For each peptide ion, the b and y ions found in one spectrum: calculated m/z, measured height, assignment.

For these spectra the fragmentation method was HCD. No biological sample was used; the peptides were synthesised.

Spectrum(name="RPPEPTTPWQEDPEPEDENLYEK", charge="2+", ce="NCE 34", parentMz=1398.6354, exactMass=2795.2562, peaks=[(147.113, 179, "y1"), (254.161, 210, "b2"), (276.155, 191, "y2"), (439.219, 554, "y3"), (480.257, 343, "b4"), (552.303, 271, "y4"), (666.346, 216, "y5"), (779.405, 362, "b7"), (795.388, 242, "y6"), (910.415, 139, "y7"), (1136.511, 428, "y9"), (1190.595, 273, "b10"), (1319.638, 151, "b11"), (1362.606, 320, "y11"), (1434.665, 999, "b12"), (1660.760, 327, "b14")])

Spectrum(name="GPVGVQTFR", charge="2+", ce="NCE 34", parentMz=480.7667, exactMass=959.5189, peaks=[(155.081, 564, "b2"), (175.119, 112, "y1"), (254.150, 54, "b3"), (311.171, 50, "b4"), (322.187, 30, "y2"), (410.240, 13, "b5"), (423.235, 66, "y3"), (452.256, 28, "y8++"), (551.294, 206, "y4"), (650.362, 126, "y5"), (707.383, 999, "y6"), (806.452, 420, "y7")])

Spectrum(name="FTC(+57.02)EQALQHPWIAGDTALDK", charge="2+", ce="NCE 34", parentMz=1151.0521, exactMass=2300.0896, peaks=[(147.113, 441, "y1"), (249.123, 155, "b2"), (262.140, 987, "y2"), (375.224, 527, "y3"), (446.261, 307, "y4"), (538.197, 137, "b4"), (547.309, 400, "y5"), (719.357, 431, "y7"), (737.292, 344, "b6"), (790.394, 646, "y8"), (850.376, 220, "b7"), (903.478, 360, "y9"), (1089.557, 232, "y10"), (1115.494, 460, "b9"), (1186.610, 999, "y11"), (1323.669, 324, "y12")])

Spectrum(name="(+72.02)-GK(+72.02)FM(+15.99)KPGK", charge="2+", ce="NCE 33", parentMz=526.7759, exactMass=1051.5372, peaks=[(130.050, 77, "b1"), (147.113, 407, "y1"), (204.134, 158, "y2"), (301.187, 999, "y3"), (330.166, 892, "b2"), (362.197, 117, "y6++"), (429.282, 352, "y4"), (462.255, 113, "y7++"), (477.234, 358, "b3"), (576.317, 330, "y5"), (624.270, 40, "b4"), (723.386, 789, "y6"), (906.439, 26, "b7"), (923.502, 40, "y7")])

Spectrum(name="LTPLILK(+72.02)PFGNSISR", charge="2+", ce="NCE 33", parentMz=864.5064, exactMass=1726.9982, peaks=[(175.119, 24, "y1"), (215.139, 25, "b2"), (262.151, 10, "y2"), (312.192, 35, "b3"), (425.276, 75, "b4"), (426.284, 10, "b7++"), (462.267, 13, "y4"), (538.360, 47, "b5"), (539.288, 26, "y9++"), (633.331, 32, "y6"), (651.444, 19, "b6"), (757.440, 20, "y13++"), (780.400, 20, "y7"), (851.560, 9, "b7"), (877.453, 999, "y8"), (1077.569, 316, "y9"), (1190.653, 423, "y10"), (1303.737, 161, "y11"), (1416.821, 31, "y12"), (1513.874, 78, "y13")])

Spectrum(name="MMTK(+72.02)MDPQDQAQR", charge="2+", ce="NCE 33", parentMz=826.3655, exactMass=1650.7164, peaks=[(175.119, 96, "y1"), (263.088, 111, "b2"), (303.178, 45, "y2"), (364.136, 41, "b3"), (374.215, 37, "y3"), (502.273, 167, "y4"), (564.252, 27, "b4"), (617.300, 40, "y5"), (745.359, 17, "y6"), (842.411, 999, "y7"), (957.438, 250, "y8"), (1088.479, 313, "y9"), (1288.595, 93, "y10"), (1389.643, 62, "y11")])

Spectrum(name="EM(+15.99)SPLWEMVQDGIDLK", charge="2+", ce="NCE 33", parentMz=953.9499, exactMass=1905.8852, peaks=[(147.113, 302, "y1"), (260.197, 372, "y2"), (277.085, 390, "b2"), (364.117, 179, "b3"), (375.224, 345, "y3"), (444.245, 111, "y8++"), (488.308, 78, "y4"), (545.329, 745, "y5"), (574.254, 74, "b5"), (660.356, 434, "y6"), (760.333, 102, "b6"), (772.395, 122, "y13++"), (788.415, 305, "y7"), (887.483, 453, "y8"), (889.376, 44, "b7"), (1018.524, 803, "y9"), (1147.566, 999, "y10"), (1333.646, 757, "y11"), (1446.730, 168, "y12"), (1543.782, 352, "y13"), (1630.815, 144, "y14")])

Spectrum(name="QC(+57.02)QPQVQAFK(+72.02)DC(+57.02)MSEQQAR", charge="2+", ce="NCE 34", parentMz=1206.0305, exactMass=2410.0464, peaks=[(175.119, 891, "y1"), (246.156, 707, "y2"), (374.215, 565, "y3"), (502.273, 853, "y4"), (631.316, 356, "y5"), (718.348, 999, "y6"), (849.388, 390, "y7")])

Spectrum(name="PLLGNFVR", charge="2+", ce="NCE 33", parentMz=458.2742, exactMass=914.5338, peaks=[(175.119, 210, "y1"), (211.144, 316, "b2"), (274.187, 19, "y2"), (421.256, 32, "y3"), (535.299, 38, "y4"), (592.320, 481, "y5"), (705.404, 999, "y6"), (818.488, 523, "y7")])

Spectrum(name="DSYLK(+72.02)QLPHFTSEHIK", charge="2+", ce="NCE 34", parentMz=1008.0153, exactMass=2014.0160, peaks=[(147.113, 199, "y1"), (260.197, 59, "y2"), (366.130, 444, "b3"), (397.256, 87, "y3"), (479.214, 168, "b4"), (526.298, 48, "y4"), (548.283, 58, "y9++"), (679.330, 151, "b5"), (714.378, 91, "y6"), (807.388, 109, "b6"), (861.446, 133, "y7"), (920.472, 61, "b7"), (998.505, 142, "y8"), (1095.558, 999, "y9"), (1208.642, 226, "y10"), (1336.701, 80, "y11"), (1536.817, 104, "y12")])